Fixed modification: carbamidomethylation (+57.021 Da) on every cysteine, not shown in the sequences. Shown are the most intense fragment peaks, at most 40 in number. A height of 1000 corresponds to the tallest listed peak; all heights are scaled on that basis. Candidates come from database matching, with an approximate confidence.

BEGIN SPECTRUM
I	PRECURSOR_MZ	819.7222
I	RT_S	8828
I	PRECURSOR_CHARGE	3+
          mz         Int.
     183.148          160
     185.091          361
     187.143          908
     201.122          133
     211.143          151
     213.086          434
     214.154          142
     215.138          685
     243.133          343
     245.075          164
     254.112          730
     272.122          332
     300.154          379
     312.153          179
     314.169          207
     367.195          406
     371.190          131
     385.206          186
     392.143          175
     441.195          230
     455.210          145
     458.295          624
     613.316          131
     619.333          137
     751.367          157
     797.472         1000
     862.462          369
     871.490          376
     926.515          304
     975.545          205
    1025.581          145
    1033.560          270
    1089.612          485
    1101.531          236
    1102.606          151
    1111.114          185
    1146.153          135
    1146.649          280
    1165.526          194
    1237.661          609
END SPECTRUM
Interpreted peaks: 458.30 y4 | 797.47 y7 | 926.52 y8 | 1025.58 y9 | 1237.66 y11 | 619.33 y11 2+ | 185.09 b2 | 272.12 b3 | 385.21 b4 | 254.11 b3-H2O | 367.20 b4-H2O | 312.15 PDV internal | 392.14 DEF internal | 441.20 PDVE internal
Candidate: [Acetyl]-AASLEDEFEDAPDVEPLEPTLK
Confidence in the match: 90%
Other possibilities: n/a
Modifications: acetylation on the N-terminus | Molecular formula: C108H165N23O42 | Matched intensity: 43% | Bonds covered: 8 of 21 | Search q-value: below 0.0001 | Source protein: Guided entry of tail-anchored proteins factor 3, ATPase (GET3, A0A671XQX3) | Protein positions: 2-23 | Species: Sparus aurata | Neutral mass: 2456.145 Da | Order not shown by the fragments: A1-A2, E5-A11, P12-D13, P16-E18, P19-K22

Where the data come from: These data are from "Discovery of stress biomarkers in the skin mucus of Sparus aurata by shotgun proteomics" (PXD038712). Source organism: Sparus aurata. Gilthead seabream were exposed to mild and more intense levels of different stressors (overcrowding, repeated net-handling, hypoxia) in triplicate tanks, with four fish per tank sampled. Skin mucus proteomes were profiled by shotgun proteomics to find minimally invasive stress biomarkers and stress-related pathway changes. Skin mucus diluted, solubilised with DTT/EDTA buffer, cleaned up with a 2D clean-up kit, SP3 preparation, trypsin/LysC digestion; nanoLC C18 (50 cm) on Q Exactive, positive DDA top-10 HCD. Sample conditions: material: skin mucus; treatment: hypoxia. Protease: trypsin. The instrument in this experiment was Q Exactive.